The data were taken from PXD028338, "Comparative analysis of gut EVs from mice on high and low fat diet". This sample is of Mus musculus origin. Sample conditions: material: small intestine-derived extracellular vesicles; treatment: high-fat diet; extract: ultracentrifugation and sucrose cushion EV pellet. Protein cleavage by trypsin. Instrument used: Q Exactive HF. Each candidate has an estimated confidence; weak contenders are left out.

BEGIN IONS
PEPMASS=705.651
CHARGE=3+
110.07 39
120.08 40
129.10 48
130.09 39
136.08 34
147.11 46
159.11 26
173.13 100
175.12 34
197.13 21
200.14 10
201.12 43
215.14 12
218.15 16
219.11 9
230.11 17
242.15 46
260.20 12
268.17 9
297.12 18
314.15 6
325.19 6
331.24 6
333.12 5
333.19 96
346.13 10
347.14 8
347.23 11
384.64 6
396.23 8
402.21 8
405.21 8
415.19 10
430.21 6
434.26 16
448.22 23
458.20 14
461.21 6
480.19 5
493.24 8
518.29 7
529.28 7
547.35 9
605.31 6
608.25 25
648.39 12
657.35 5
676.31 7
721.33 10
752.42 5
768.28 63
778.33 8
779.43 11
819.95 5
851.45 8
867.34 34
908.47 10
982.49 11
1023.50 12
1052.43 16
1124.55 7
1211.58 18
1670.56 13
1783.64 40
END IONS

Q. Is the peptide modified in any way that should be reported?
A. Yes, as follows: oxidation on M4, carbamidomethylation on C14, carbamidomethylation on C15 and deamidation on N16.

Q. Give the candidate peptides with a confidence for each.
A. GALM[Oxidation]ANFLTQGQVC[Carbamidomethyl]C[Carbamidomethyl]N[Deamidated]GTR
Reliability: 0.99

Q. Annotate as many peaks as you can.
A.
120.08: F immonium
175.12: y1
242.15: b3
314.15: int QGQ
325.19: b4-CH4SO
333.12: int M[Oxidation]AN
333.19: y3
384.64: y6++
396.23: b5-CH4SO
415.19: int TQGQ
430.21: y4-H2O
448.22: y4
480.19: int M[Oxidation]ANF
608.25: y5
721.33: b7
768.28: y6
867.34: y7
1052.43: y9

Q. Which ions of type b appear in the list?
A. b3 and b7.

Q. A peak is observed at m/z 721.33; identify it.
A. The signal at m/z 721.33 corresponds to b7, namely the first 7 residues (GALMANF), charge 1+.

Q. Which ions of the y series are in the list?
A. y1, y3, y4, y5, y6, y7 and y9.

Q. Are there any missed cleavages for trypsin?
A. No.